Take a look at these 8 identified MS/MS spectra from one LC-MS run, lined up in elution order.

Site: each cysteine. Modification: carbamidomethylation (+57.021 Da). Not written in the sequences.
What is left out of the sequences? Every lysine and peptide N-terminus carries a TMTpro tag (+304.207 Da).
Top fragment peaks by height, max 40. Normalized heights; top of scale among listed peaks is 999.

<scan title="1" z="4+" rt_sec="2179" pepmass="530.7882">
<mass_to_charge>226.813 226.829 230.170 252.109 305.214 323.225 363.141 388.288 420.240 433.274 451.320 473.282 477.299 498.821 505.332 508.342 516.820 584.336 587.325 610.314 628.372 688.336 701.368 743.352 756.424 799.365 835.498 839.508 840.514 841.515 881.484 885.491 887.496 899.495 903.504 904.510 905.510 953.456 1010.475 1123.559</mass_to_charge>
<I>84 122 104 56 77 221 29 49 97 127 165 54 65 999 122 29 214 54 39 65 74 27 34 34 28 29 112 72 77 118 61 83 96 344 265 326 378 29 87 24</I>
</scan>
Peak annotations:
473.282  y5
587.325  y6 +N
701.368  y7 +N
953.456  y9 +HD
1010.475  y10 +G
1123.559  y11 +L
505.332  b2 +LS
799.365  y8-NH3
743.352  y15-NH3 2+
305.214  cleaved tag
Rank 1: LSIQGGHLGHDNNGGIAR
ID confidence: 0.90
Also possible: -

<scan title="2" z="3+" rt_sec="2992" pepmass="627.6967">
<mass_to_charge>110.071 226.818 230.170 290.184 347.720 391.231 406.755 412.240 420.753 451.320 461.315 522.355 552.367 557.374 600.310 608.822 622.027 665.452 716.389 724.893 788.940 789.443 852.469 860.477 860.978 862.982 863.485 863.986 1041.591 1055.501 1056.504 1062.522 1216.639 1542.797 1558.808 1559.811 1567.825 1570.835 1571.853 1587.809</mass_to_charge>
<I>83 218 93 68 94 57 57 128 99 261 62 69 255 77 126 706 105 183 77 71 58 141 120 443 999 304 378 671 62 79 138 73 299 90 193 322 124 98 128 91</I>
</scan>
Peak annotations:
451.320  y1 +K
552.367  y2 +T
665.452  y3 +I
1041.591  y7
461.315  b1 +R
420.753  b4 2+ +LHE
1216.639  b8
608.822  b8 2+
557.374  b2-NH3
347.720  b3-NH3 2+
412.240  b4-NH3 2+
600.310  b8-NH3 2+
622.027  parent-NH3 3+
110.071  immonium H
Rank 1: RLHEFGGDITK
ID confidence: 0.99
Also possible: -

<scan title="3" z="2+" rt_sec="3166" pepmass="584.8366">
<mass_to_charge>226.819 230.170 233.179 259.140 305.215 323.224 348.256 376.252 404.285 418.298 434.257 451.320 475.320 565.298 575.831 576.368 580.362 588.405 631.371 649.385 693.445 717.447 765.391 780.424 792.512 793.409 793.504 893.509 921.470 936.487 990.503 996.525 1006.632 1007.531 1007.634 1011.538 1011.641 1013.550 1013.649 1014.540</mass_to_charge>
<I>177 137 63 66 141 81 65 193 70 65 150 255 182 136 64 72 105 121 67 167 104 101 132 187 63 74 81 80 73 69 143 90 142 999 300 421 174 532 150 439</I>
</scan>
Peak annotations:
765.391  y7
404.285  b1 +V
649.385  b4 +GTS
780.424  b5 +M
893.509  b6 +L
259.140  y2-NH3
631.371  b4-H2O
575.831  parent-H2O 2+
305.215  cleaved tag
Rank 1: VGTSMLTR
ID confidence: 0.90
Also possible: -

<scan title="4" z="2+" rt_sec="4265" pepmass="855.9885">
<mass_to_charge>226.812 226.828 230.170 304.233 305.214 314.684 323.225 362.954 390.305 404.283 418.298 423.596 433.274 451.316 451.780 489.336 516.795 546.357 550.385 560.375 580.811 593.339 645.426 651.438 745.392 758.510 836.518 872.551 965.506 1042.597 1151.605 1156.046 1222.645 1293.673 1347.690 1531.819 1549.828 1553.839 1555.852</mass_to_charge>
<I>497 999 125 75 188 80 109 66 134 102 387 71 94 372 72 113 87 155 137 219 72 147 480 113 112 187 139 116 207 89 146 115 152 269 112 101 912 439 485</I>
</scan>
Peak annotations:
593.339  y5
965.506  y9
1151.605  y11 +SV
1222.645  y12 +A
1293.673  y13 +A
418.298  b1 +L
489.336  b2 +A
560.375  b3 +A
390.305  a1
305.214  cleaved tag
Rank 1: LAASVGVSEAALYR
ID confidence: 0.90
Also possible: -

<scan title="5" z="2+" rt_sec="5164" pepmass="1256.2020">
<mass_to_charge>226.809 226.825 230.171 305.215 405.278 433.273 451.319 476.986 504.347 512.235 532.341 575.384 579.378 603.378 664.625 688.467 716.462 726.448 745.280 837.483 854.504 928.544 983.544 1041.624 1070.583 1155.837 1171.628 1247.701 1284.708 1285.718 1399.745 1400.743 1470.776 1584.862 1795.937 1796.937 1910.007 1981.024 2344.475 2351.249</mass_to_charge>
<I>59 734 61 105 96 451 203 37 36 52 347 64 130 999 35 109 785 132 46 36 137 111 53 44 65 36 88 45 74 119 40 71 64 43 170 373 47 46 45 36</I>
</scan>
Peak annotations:
451.319  y1 +K
579.378  y2 +Q
726.448  y3 +F
854.504  y4 +Q
983.544  y5 +E
1070.583  y6 +S
1171.628  y7 +T
1284.708  y8 +L
1399.745  y9 +D
1470.776  y10 +A
1795.937  y13 +PDI
433.273  b1 +Q
532.341  b2 +V
603.378  b3 +A
716.462  b4 +I
928.544  b6 +PD
1041.624  b7 +I
837.483  y4-NH3
405.278  a1
504.347  a2
575.384  a3
688.467  a4
512.235  internal PDIAD
305.215  cleaved tag
Rank 1: QVAIPDIADLTSEQFQK
ID confidence: 0.99
Also possible: -

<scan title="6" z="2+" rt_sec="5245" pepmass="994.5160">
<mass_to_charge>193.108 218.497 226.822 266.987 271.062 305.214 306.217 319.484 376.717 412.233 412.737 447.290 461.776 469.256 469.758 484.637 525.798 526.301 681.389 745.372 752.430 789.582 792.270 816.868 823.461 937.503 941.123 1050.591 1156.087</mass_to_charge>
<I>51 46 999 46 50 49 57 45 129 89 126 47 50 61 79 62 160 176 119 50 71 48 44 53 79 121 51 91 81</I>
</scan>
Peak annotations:
447.290  b2 +AA
681.389  b4 +YA
752.430  b5 +A
823.461  b6 +A
937.503  b7 +N
1050.591  b8 +L
305.214  cleaved tag
Rank 1: AAYAAANLLVSDYVNE
ID confidence: 0.90
Also possible: -

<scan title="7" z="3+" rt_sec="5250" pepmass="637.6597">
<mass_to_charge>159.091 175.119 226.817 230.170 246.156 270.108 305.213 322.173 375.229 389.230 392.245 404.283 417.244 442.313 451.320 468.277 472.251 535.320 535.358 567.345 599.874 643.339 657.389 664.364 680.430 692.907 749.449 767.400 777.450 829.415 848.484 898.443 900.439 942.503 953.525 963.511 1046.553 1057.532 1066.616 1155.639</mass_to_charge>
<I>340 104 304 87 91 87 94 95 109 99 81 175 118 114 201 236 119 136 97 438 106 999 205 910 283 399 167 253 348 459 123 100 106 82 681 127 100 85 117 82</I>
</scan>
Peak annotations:
175.119  y1 +R
246.156  y2 +A
472.251  y4 +PE
900.439  y8
392.245  b1 +S
767.400  b4 +PFM
898.443  b5 +M
305.213  cleaved tag
Rank 1: SPFMMLAEEVPEAR
ID confidence: 0.90
Also possible: -

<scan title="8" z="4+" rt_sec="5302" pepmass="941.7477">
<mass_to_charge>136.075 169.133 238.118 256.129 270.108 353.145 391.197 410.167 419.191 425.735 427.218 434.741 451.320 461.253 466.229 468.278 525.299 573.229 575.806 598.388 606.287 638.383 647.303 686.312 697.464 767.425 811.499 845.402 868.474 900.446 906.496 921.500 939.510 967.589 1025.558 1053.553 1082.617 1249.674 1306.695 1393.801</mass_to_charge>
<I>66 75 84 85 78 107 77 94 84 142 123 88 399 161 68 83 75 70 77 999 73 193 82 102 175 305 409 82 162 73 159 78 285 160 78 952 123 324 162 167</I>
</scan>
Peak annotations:
451.320  y1 +K
598.388  y2 +F
697.464  y3 +V
811.499  y4 +N
967.589  y6 +GV
1082.617  y7 +D
1393.801  y10 +PTL
906.496  y14 2+
468.278  b1 +Y
525.299  b2 +G
638.383  b3 +L
767.425  b4 +E
868.474  b5 +T
939.510  b6 +A
1053.553  b7 +N
1249.674  b9 +PV
1306.695  b10 +G
921.500  b6-H2O
1025.558  a7
238.118  internal PGT-H2O
256.129  internal PGT
270.108  internal GPD
419.191  internal PGTY
427.218  internal PTLD
466.229  internal PVGPD
647.303  internal PDGTYL
136.075  immonium Y
Rank 1: YGLETANPVGPDGTYLPGTYPTLDGVNVFK
ID confidence: 0.99
Also possible: -

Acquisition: Protein digestion was performed with trypsin. Data were collected on Orbitrap Fusion Lumos.